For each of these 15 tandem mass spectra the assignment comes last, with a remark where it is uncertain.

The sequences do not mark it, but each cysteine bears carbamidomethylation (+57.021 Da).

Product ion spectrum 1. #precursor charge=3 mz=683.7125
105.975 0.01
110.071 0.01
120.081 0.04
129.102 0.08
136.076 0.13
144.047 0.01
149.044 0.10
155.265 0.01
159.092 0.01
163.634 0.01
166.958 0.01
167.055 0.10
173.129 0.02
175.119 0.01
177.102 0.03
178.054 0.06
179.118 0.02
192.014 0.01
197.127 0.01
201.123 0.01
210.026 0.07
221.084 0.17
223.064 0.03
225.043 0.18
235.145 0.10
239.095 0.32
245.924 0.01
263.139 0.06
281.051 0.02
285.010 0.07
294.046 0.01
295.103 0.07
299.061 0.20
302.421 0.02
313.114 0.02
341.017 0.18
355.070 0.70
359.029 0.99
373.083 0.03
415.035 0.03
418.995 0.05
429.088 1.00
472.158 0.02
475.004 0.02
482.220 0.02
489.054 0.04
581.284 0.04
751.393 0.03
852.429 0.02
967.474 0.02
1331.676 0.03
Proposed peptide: VYLTLKPAPVDTGIVFCR
Estimated confidence: 0.90
Other contenders: none in contention
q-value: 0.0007; Observed mass: 2048.116 Da
Peaks accounted for:
* 136.076 = Y immonium
* 235.145 = a2
* 263.139 = b2
* 581.284 = y4
* 120.081 = F immonium
* 1331.676 = y12
* 751.393 = y6
* 852.429 = y7
* 482.220 = y3
* 967.474 = y8
* 175.119 = y1

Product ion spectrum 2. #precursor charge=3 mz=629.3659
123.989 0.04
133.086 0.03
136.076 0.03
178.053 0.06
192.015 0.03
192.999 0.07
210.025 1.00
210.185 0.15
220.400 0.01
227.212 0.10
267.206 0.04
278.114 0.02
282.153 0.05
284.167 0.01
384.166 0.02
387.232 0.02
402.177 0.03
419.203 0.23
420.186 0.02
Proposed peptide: YNLADLNAALALVQLKR
Estimated confidence: 0.60
Other contenders: none in contention
Observed mass: 1885.076 Da
Peaks accounted for:
* 136.076 = Y immonium
* 278.114 = b2

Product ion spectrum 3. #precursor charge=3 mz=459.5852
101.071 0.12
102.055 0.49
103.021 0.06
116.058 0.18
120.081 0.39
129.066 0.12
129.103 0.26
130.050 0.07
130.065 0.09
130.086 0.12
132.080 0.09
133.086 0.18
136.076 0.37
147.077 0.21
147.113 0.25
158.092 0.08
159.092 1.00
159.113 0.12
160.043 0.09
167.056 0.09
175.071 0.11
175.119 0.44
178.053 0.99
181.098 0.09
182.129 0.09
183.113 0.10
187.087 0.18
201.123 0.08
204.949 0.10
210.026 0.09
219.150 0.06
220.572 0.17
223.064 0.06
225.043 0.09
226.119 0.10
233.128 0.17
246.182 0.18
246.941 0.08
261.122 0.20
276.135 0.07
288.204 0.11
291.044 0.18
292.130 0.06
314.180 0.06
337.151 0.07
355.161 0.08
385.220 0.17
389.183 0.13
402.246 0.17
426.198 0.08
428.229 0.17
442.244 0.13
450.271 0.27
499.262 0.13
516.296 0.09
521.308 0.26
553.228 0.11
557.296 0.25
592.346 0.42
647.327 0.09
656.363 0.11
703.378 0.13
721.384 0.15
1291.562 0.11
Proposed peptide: DKALEVEAAGFVK
Estimated confidence: 0.99
Other contenders: none in contention
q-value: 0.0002; Observed mass: 1375.734 Da
Peaks accounted for:
* 102.055 = E immonium
* 592.346 = y6
* 120.081 = F immonium
* 450.271 = y4
* 521.308 = y5
* 129.103 = y1-H2O
* 557.296 = b5
* 147.113 = y1
* 246.182 = y2
* 721.384 = y7
* 703.378 = y7-H2O
* 130.086 = y1-NH3
* 656.363 = b6
* 226.119 = b2-H2O
* 276.135 = int. AGF

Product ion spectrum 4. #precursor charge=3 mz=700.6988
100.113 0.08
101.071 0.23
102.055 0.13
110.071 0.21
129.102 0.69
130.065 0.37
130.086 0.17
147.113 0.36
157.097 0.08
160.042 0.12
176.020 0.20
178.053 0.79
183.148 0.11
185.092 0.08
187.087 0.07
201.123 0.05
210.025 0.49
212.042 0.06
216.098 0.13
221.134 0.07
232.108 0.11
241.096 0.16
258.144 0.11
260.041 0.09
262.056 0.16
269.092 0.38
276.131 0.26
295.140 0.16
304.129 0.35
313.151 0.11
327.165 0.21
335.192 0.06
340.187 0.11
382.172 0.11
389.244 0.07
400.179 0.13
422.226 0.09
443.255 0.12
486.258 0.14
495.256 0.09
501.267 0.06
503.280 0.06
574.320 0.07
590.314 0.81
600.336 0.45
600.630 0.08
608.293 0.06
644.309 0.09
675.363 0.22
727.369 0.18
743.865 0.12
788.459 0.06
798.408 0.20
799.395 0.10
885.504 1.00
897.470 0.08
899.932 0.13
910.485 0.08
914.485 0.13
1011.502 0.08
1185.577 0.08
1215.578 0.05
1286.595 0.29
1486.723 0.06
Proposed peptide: KGESVVKDDEQPLTANLEK
Estimated confidence: 0.99
Other contenders: none in contention
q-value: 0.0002; Observed mass: 2099.075 Da
Peaks accounted for:
* 885.504 = y8
* 129.102 = y1-H2O
* 600.336 = b6
* 147.113 = y1
* 101.071 = Q immonium
* 675.363 = y6
* 130.086 = y1-NH3
* 486.258 = y4-NH3
* 102.055 = E immonium
* 443.255 = y8²⁺
* 258.144 = y2-H2O
* 799.395 = b15²⁺
* 422.226 = b8²⁺
* 574.320 = y5
* 389.244 = y3
* 501.267 = b5
* 788.459 = y7
* 608.293 = b11²⁺
* 503.280 = y4
* 1215.578 = b11

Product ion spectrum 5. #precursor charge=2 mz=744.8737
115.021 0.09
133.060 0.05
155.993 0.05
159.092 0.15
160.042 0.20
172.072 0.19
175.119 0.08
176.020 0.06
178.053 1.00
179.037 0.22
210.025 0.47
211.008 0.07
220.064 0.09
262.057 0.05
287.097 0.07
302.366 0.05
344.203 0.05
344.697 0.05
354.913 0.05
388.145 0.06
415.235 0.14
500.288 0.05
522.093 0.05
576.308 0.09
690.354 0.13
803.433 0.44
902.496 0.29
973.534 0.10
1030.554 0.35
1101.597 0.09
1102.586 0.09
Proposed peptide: NGDTAGAVLNGGSLSR
Estimated confidence: 0.99
Other contenders: none in contention
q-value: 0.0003; Observed mass: 1487.733 Da
Peaks accounted for:
* 803.433 = y8
* 1030.554 = y11
* 902.496 = y9
* 172.072 = b2
* 690.354 = y7
* 973.534 = y10
* 576.308 = y6
* 1101.597 = y12
* 175.119 = y1
* 287.097 = b3
* 388.145 = b4

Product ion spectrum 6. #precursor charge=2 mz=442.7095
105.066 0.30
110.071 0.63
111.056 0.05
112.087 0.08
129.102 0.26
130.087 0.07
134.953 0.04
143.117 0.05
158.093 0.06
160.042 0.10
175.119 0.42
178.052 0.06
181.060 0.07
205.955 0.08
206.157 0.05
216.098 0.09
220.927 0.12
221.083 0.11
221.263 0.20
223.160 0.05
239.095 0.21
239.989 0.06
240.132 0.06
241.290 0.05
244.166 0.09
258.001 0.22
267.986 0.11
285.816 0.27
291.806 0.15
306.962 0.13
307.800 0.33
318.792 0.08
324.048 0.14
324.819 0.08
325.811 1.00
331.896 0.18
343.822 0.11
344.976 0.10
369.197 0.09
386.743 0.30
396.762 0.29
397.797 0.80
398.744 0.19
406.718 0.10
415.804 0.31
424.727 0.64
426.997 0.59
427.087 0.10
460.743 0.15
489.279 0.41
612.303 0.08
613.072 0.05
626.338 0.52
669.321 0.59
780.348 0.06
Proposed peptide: SQGGWGHR
Estimated confidence: 0.95
Other contenders: none in contention
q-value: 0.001; Protein's organism: Homo sapiens; Observed mass: 883.404 Da
Peaks accounted for:
* 110.071 = H immonium
* 669.321 = y6
* 175.119 = y1
* 216.098 = b2
* 369.197 = y3
* 612.303 = y5
* 112.087 = R-NH3 immonium
* 158.093 = y1-NH3
* 780.348 = y7-NH3

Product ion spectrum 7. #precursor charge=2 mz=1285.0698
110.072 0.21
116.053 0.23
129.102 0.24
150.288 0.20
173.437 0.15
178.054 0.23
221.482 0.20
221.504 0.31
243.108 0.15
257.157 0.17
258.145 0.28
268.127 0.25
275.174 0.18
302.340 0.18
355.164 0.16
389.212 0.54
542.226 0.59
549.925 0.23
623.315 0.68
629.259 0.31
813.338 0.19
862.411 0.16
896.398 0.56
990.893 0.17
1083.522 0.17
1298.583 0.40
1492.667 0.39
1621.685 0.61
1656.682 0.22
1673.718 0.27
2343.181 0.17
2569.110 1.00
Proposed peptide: [Gln->pyro-Glu]-QYPSTSTTVEGHTDSVGTDAYNQK
Estimated confidence: 0.90
Other contenders: none in contention
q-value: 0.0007; Observed mass: 2568.125 Da
Peaks accounted for:
* 2569.110 = precursor
* 623.315 = y5
* 1621.685 = y15
* 542.226 = b5-H2O
* 896.398 = y8
* 389.212 = y3
* 1298.583 = y12
* 1492.667 = y14
* 629.259 = b6-H2O
* 258.145 = y2-NH3
* 1673.718 = b16
* 129.102 = y1-H2O
* 1656.682 = b16-NH3
* 110.072 = H immonium
* 275.174 = y2
* 243.108 = int. NQ

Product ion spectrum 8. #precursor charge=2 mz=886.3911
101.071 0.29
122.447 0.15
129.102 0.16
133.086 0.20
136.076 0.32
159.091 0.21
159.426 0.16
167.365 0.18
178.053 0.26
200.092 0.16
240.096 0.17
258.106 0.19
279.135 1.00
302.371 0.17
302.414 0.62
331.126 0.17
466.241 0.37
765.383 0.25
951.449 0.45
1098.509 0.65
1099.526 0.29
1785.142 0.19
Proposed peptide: SDQEDVFADALDGFSR
Estimated confidence: 0.90
Other contenders: none in contention
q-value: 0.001; Observed mass: 1770.768 Da
Peaks accounted for:
* 1098.509 = y10
* 951.449 = y9
* 466.241 = y4
* 101.071 = Q immonium
* 765.383 = y7
* 258.106 = int. ADA
* 331.126 = b3

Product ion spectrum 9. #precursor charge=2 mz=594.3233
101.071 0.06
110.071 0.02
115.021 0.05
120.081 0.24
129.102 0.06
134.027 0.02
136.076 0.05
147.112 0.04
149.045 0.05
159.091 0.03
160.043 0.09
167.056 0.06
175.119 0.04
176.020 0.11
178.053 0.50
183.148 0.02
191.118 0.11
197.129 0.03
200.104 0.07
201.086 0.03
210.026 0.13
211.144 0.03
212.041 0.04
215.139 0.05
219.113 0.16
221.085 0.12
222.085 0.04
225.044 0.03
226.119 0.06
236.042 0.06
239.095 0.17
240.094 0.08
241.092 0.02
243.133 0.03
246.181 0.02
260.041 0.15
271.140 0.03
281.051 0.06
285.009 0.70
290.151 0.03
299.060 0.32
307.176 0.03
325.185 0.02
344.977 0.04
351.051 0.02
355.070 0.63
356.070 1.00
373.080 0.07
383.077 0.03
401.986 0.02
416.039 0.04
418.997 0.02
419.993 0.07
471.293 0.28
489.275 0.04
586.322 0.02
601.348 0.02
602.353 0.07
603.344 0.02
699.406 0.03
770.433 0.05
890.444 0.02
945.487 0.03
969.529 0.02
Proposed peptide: FAAQALDPQVK
Estimated confidence: 0.99
Other contenders: none in contention
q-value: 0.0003; Observed mass: 1186.632 Da
Peaks accounted for:
* 471.293 = y4
* 120.081 = F immonium
* 219.113 = b2
* 191.118 = a2
* 129.102 = y1-H2O
* 101.071 = Q immonium
* 770.433 = y7
* 147.112 = y1
* 290.151 = b3
* 699.406 = y6
* 969.529 = y9
* 586.322 = y5
* 246.181 = y2

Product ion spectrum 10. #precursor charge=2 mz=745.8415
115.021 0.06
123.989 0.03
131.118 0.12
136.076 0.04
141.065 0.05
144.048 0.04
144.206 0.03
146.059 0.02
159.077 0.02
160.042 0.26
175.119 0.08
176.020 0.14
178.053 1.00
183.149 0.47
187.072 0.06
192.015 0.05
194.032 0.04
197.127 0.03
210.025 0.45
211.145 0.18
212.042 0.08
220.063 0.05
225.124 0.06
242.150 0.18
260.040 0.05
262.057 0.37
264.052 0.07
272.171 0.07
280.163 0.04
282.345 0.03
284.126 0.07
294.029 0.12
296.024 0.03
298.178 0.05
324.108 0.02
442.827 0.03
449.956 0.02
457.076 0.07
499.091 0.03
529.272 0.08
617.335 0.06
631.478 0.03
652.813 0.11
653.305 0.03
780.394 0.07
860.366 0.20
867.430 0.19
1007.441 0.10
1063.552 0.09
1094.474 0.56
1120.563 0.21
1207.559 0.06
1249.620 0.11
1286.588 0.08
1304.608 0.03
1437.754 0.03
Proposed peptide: GEPLSFDTDEQPR
Estimated confidence: 0.99
Other contenders: none in contention
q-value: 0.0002; Observed mass: 1489.668 Da
Peaks accounted for:
* 1094.474 = y9
* 860.366 = y7
* 652.813 = y11²⁺
* 1007.441 = y8
* 1286.588 = y11-H2O
* 175.119 = y1
* 529.272 = y4
* 284.126 = b3
* 272.171 = y2
* 187.072 = b2
* 1207.559 = y10
* 298.178 = int. PLS
* 280.163 = int. PLS-H2O
* 1304.608 = y11
* 159.077 = a2

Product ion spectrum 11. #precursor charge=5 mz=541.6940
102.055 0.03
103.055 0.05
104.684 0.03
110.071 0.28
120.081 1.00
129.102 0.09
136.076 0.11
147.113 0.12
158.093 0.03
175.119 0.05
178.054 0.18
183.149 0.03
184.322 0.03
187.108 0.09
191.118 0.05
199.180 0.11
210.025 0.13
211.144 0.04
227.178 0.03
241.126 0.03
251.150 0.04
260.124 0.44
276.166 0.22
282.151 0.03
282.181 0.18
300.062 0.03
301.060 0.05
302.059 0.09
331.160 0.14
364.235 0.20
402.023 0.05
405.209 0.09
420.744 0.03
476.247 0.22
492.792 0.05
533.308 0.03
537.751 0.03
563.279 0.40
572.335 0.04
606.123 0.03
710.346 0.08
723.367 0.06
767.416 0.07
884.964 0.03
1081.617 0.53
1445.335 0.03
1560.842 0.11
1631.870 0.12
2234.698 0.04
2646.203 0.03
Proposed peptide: ILHPIEEPRREELTPIAFSAETR
Estimated confidence: 0.90
Other contenders: none in contention
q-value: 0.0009; Observed mass: 2703.434 Da
Peaks accounted for:
* 120.081 = F immonium
* 563.279 = y5
* 110.071 = H immonium
* 476.247 = y4
* 276.166 = y2
* 364.235 = b3
* 282.181 = int. PIA
* 199.180 = a2
* 405.209 = y3
* 710.346 = y6
* 767.416 = b20³⁺
* 723.367 = y13-H2O²⁺
* 175.119 = y1
* 211.144 = int. PI
* 251.150 = int. LH
* 183.149 = int. PI-CO
* 102.055 = E immonium
* 227.178 = b2
* 158.093 = y1-NH3

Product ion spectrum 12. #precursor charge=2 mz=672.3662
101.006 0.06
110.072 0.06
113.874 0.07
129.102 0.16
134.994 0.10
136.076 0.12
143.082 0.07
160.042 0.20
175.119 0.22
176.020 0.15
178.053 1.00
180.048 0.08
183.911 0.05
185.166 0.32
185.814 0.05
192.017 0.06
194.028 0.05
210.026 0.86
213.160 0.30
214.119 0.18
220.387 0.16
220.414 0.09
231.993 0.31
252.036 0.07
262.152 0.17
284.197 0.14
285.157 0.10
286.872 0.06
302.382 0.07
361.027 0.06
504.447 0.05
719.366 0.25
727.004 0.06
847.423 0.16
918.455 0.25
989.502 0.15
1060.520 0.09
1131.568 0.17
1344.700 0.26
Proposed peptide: LVAAAAQGGTLESR
Estimated confidence: 0.99
Other contenders: none in contention
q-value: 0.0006; Observed mass: 1342.718 Da
Peaks accounted for:
* 185.166 = a2
* 213.160 = b2
* 719.366 = y7
* 918.455 = y9
* 175.119 = y1
* 214.119 = int. AAA
* 262.152 = y2
* 1131.568 = y12
* 847.423 = y8
* 989.502 = y10
* 284.197 = b3
* 285.157 = int. AAAA
* 1060.520 = y11

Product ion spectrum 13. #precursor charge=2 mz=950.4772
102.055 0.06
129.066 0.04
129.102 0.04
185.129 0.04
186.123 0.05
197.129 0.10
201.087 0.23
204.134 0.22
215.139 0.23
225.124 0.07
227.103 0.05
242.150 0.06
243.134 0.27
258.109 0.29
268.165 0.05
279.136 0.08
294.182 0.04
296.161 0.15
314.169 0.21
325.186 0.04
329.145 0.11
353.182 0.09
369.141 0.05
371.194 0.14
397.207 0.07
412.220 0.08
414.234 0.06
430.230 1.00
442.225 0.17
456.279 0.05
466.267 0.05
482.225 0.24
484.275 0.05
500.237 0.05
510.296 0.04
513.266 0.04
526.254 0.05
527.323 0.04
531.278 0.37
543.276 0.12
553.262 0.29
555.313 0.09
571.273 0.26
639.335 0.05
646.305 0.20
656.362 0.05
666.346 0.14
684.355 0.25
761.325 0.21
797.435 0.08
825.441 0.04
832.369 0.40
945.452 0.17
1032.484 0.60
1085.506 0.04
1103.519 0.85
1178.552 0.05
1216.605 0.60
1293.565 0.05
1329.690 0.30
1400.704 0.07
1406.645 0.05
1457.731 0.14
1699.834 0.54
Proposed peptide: ELAEGALLASLADDTPEGK
Estimated confidence: 0.98
Other contenders: none in contention
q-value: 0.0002; Observed mass: 1898.940 Da
Peaks accounted for:
* 430.230 = y4
* 1103.519 = y11
* 1216.605 = y12
* 1032.484 = y10
* 832.369 = y8
* 531.278 = y5
* 1329.690 = y13
* 553.262 = b6-H2O
* 258.109 = int. AEG
* 243.134 = b2
* 571.273 = b6
* 684.355 = b7
* 482.225 = b5-H2O
* 201.087 = int. AE
* 215.139 = a2
* 204.134 = y2
* 761.325 = y7
* 314.169 = b3
* 646.305 = y6
* 945.452 = y9
* 296.161 = b3-H2O
* 371.194 = int. LAEG
* 666.346 = b7-H2O
* 543.276 = a6
* 329.145 = int. AEGA
* 412.220 = y4-H2O
* 797.435 = b8
* 225.124 = b2-H2O
* 242.150 = int. GAL
* 102.055 = a1
* 656.362 = a7
* 186.123 = y2-H2O
* 500.237 = b5
* 227.103 = int. PE
* 513.266 = y5-H2O
* 1085.506 = y11-H2O
* 129.102 = y1-H2O
* 129.066 = int. GA
* 185.129 = int. LA

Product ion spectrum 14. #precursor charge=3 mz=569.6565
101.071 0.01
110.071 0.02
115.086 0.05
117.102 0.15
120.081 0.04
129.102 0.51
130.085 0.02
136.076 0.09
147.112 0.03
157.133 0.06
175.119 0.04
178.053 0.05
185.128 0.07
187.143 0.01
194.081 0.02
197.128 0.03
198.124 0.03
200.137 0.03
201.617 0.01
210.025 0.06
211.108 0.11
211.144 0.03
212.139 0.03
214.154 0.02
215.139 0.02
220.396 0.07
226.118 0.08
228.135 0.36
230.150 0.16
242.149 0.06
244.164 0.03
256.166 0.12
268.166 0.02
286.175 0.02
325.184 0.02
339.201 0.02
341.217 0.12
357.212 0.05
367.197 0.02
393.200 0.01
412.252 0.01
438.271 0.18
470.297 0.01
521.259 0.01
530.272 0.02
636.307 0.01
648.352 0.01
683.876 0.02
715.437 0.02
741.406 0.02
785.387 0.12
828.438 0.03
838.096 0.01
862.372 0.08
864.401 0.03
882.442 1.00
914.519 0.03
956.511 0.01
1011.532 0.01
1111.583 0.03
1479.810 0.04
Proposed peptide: VQLAALTKPPASGGSGPR
Estimated confidence: 0.90
Other contenders: none in contention
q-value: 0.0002; Observed mass: 1705.948 Da
Peaks accounted for:
* 882.442 = y10
* 228.135 = b2
* 230.150 = int. TK
* 785.387 = y9
* 256.166 = int. LAA
* 341.217 = b3
* 211.108 = b2-NH3
* 185.128 = int. LA
* 157.133 = int. LA-CO
* 242.149 = int. QL
* 357.212 = int. AALT
* 1479.810 = y16
* 175.119 = y1
* 212.139 = int. TK-H2O
* 1111.583 = y12
* 200.137 = a2
* 197.128 = int. LT-H2O
* 214.154 = int. QL-CO
* 530.272 = y6
* 215.139 = int. LT
* 683.876 = y15²⁺
* 286.175 = int. ALT
* 268.166 = int. ALT-H2O
* 393.200 = y9²⁺
* 187.143 = int. LT-CO
* 648.352 = y14²⁺
* 101.071 = Q immonium
* 412.252 = b4

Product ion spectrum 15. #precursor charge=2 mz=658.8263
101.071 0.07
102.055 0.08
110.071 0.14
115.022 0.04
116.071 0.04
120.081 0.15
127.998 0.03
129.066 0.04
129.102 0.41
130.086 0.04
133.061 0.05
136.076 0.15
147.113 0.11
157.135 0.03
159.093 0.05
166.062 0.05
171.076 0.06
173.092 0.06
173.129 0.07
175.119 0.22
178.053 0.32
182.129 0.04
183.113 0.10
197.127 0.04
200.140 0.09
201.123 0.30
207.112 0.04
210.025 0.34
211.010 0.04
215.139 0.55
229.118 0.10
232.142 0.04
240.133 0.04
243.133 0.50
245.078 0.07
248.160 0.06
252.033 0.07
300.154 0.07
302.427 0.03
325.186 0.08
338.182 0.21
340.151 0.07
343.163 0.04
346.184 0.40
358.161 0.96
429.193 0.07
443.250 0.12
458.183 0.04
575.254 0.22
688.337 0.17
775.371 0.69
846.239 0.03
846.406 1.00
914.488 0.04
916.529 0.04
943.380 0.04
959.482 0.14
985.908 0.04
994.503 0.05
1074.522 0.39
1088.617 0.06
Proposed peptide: LEDIASLNDGNR
Estimated confidence: 0.99
Other contenders: none in contention
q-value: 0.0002; Observed mass: 1315.638 Da
Peaks accounted for:
* 846.406 = y8
* 358.161 = b3
* 775.371 = y7
* 215.139 = a2
* 243.133 = b2
* 346.184 = y3
* 1074.522 = y10
* 201.123 = int. SL
* 175.119 = y1
* 575.254 = y5
* 688.337 = y6
* 959.482 = y9
* 229.118 = int. DI
* 183.113 = int. SL-H2O
* 102.055 = E immonium
* 245.078 = int. ED
* 300.154 = int. DIA
* 340.151 = b3-H2O
* 173.129 = int. SL-CO
* 343.163 = int. LND

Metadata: Proteolytic enzyme: trypsin. The measurements were made on Orbitrap Fusion. Where isotope peaks gave a fragment's charge, it was converted to its singly charged m/z.